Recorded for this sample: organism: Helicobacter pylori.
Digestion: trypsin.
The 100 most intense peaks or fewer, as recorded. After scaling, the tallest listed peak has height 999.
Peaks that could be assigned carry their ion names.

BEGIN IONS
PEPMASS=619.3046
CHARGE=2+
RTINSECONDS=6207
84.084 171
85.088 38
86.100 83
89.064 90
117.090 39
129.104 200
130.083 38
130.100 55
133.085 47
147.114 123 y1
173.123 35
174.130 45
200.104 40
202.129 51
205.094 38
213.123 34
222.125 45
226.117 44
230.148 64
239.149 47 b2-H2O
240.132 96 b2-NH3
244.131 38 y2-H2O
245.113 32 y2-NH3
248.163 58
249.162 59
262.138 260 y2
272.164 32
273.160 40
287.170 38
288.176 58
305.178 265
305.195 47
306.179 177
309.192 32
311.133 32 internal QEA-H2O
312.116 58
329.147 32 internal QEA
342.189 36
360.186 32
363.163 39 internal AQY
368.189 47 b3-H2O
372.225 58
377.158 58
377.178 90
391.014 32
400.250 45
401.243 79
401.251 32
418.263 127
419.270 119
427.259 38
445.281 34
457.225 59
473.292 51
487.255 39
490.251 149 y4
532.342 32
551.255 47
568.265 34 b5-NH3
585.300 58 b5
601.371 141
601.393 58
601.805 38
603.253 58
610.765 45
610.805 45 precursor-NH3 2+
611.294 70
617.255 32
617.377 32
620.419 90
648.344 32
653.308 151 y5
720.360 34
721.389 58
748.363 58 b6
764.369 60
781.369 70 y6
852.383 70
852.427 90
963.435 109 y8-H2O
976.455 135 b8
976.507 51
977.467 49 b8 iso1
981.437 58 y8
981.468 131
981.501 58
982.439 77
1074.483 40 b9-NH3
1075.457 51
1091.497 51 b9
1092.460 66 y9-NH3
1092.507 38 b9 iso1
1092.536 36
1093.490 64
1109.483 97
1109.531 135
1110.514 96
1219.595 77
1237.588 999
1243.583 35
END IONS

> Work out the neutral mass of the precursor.
1236.595 Da = 2 × (m/z − 1.00728).

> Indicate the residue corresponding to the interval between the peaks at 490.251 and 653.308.
That is a gap of 163.057, so it matches tyrosine (Y) (residue mass 163.063).

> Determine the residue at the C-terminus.
It is lysine (K).

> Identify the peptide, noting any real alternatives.
KQEAQYLDDK (99%)

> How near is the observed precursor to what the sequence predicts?
Calculated m/z: 619.3066; error: -3.2 ppm.